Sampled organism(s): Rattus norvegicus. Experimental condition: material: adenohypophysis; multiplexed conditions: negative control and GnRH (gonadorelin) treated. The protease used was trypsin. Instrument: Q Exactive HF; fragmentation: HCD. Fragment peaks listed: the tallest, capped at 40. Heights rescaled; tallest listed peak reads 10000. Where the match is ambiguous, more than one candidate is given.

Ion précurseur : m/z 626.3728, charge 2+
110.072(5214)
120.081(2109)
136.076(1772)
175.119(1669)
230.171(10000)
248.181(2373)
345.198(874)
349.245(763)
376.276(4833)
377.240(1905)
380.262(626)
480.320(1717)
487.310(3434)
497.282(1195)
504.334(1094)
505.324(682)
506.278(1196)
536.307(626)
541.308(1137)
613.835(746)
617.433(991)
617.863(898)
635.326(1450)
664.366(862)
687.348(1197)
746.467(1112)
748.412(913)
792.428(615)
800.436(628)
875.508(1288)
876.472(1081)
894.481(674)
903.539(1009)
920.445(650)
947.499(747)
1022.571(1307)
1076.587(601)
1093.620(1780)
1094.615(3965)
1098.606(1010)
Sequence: (+229.16)-FLEEAGK(+229.16)
Conf.: toss-up, 55%
Could also be: something unlisted - toss-up, 45%
Neutral mass: 1250.731 Da
Peak identities: imm(F) 120.081, cleaved tag 230.171, a1 349.245, y1 376.276, b1 377.240, y3-17 487.310, y3 504.334, parent-17^2 617.863, b4 748.412, y6 875.508, b6 876.472